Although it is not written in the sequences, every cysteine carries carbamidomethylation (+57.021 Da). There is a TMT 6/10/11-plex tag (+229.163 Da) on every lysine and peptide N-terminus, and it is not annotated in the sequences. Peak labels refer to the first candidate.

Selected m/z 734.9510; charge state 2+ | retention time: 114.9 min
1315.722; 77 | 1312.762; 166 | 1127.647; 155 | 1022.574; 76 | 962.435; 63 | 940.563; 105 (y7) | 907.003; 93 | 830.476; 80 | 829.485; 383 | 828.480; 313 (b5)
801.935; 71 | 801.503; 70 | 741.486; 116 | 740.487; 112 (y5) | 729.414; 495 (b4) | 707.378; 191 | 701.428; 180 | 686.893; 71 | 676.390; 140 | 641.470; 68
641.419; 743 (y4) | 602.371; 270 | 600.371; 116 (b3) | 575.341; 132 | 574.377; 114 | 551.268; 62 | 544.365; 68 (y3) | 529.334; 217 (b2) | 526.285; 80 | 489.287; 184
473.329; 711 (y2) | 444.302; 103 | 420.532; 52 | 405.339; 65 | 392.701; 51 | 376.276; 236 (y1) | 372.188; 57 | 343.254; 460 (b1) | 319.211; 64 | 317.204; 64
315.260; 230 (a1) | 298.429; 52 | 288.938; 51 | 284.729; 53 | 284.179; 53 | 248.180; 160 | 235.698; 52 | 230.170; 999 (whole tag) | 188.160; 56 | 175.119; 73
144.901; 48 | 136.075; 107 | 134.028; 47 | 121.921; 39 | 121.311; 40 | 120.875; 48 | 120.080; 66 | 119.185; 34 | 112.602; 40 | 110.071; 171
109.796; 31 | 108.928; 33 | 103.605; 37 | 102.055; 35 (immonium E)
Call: IWAEVPAPK (very high)
Modifications: only the fixed ones | Monoisotopic mass: 1467.8855 Da | Precursor error: +1.3 ppm | Matched intensity: 51% | Protein's organism: Felis catus | Measured neutral mass: 1467.887 Da | Stretches of unproven order: none

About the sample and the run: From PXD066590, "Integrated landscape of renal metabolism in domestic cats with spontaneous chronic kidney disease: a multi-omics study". Organism of origin: Felis catus. Sample details: material: kidney medulla. The proteins had been digested by trypsin. Mass spectrometer: Orbitrap Fusion Lumos.